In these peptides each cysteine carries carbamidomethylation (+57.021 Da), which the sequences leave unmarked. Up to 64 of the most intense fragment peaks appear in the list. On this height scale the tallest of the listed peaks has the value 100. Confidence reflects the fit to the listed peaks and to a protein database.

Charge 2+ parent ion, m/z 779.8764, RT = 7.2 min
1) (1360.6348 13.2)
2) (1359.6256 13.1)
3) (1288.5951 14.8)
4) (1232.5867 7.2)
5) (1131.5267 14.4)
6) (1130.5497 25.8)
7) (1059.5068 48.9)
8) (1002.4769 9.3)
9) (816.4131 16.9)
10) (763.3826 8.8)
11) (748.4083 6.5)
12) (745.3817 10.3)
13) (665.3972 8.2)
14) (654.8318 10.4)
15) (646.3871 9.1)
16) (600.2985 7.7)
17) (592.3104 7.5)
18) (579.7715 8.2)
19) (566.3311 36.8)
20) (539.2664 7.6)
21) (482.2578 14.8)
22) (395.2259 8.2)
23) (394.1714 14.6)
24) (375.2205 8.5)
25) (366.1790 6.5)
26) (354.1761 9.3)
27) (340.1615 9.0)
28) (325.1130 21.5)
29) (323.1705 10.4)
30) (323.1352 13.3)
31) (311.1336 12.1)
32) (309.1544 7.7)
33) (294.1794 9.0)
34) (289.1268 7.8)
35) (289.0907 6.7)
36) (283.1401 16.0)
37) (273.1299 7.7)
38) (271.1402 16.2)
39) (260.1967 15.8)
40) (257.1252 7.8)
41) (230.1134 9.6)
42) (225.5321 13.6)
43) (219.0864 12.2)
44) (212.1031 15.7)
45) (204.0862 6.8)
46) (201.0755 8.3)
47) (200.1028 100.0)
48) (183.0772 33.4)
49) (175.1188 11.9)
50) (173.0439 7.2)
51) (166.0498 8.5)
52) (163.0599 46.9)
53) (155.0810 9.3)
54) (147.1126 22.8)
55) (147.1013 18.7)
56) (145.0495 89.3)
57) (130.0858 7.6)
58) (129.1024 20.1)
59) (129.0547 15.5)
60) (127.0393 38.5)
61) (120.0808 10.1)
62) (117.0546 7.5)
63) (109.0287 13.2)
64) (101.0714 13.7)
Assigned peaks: 147.1126 y1 +K, 260.1967 y2 +I, 375.2205 y3 +D, 745.3817 y6 +QQN, 816.4131 y7 +A, 1002.4769 y9 +GE, 1059.5068 y10 +G, 1130.5497 y11 +A, 1288.5951 y13 +GT, 1359.6256 y14 +A, 200.1028 b2 +AQ, 271.1402 b3 +A, 129.1024 y1-H2O, 130.0858 y1-NH3, 600.2985 y5-NH3, 183.0772 b2-NH3, 311.1336 b4-NH3, 539.2664 b7-H2O, 212.1031 internal-AGT-H2O, 230.1134 internal-AGT, 257.1252 internal-QAG, 101.0714 immonium Q, 1360.6348 y14 M+1
Call: AQAGTAGGEAQQNDIK [0.99]
Modifications: none
Molecular formula: C62H103N21O26
Monoisotopic mass: 1557.7383 Da
Intensity explained: 43%
Observed mass: 1557.738 Da
Residues whose order the peaks leave open: A1-Q2, G4-T5, G8-E9, Q11-N13

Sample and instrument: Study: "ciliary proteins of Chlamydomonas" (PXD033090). The sample analysed here came from Chlamydomonas reinhardtii. Sample conditions: strain: 21gr (CC-1690, mt+); genotype: wild type; material: cilia. Digest: trypsin. MS2 spectra: HCD, acquired on Q Exactive HF.